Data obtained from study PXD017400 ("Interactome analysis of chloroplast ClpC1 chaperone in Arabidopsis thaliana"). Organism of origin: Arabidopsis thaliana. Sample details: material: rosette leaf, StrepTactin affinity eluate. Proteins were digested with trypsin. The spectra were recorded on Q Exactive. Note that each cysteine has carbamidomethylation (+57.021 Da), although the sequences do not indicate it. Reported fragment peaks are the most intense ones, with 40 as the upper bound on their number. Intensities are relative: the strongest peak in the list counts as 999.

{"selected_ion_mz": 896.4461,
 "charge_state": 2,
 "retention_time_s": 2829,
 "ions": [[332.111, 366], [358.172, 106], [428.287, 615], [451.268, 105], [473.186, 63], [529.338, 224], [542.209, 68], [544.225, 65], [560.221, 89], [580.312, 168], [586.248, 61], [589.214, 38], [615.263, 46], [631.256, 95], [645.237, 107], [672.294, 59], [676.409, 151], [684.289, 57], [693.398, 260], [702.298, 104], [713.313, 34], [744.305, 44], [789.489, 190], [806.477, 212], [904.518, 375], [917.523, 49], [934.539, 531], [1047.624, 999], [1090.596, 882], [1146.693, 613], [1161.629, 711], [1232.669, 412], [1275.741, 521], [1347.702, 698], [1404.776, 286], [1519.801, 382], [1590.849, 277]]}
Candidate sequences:
#1 SDELDAAWDLFTPALK (confidence 99%)
Modifications: none
Elemental formula: C82H122N18O27
Precursor error: +2.8 ppm
Share of listed intensity explained: 51%
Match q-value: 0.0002
Neutral mass: 1790.878 Da
Fragment matches: y4+ = 428.287 | y5+ = 529.338 | y6+ = 676.409 | y7+ = 789.489 | y8+ = 904.518 | y9+ = 1090.596 | y10+ = 1161.629 | y11+ = 1232.669 | y12+ = 1347.702 | b3+ = 332.111 | b5+ = 560.221 | b6+ = 631.256 | b7+ = 702.298 | b5-H2O+ = 542.209 | b7-H2O+ = 684.289 | internal-DELD = 473.186
Further peaks fit a co-eluting peptide: AEADEEVLQILELYR, charge 2, m/z 895.96; its peaks: y3+ = 451.268 | y4+ = 580.312 | b6+ = 645.237 | y5+ = 693.398 | b7+ = 744.305 | y6+ = 806.477 | y7+ = 934.539 | y8+ = 1047.624 | y9+ = 1146.693 | y10+ = 1275.741 | y11+ = 1404.776 | y12+ = 1519.801 | y13+ = 1590.849